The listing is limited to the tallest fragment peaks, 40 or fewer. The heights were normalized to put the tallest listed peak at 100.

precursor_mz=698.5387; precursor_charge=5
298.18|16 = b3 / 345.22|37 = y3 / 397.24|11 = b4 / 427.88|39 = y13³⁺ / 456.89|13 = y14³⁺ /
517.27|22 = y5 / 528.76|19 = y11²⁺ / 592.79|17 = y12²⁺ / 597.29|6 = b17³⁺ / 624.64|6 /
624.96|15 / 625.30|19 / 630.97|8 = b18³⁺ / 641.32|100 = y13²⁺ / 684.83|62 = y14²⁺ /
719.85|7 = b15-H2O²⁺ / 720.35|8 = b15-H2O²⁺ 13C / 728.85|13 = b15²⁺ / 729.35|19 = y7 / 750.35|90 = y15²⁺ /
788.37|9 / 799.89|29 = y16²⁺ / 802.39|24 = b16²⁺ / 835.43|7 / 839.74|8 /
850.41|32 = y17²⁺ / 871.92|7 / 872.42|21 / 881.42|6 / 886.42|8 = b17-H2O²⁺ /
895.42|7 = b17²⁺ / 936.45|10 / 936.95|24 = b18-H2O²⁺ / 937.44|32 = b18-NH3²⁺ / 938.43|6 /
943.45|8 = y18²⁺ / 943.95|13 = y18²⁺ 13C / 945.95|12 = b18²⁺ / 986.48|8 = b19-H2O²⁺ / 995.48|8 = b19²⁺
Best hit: TPVVNN(deam)GGGHANHSLFWTVMSPQGGGRPDGDLGR
Conf.: low
Close rivals: TPVVNNGGGHAN(deam)HSLFWTVMSPQGGGRPDGDLGR (very low); TPVVN(deam)NGGGHANHSLFWTVMSPQGGGRPDGDLGR (very low)

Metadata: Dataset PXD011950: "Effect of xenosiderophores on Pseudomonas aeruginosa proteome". Organism(s): Pseudomonas aeruginosa PAO1. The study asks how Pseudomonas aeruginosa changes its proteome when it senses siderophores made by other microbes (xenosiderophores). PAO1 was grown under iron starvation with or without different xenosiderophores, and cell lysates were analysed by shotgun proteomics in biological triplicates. For digestion, trypsin was used. The instrument was Q Exactive.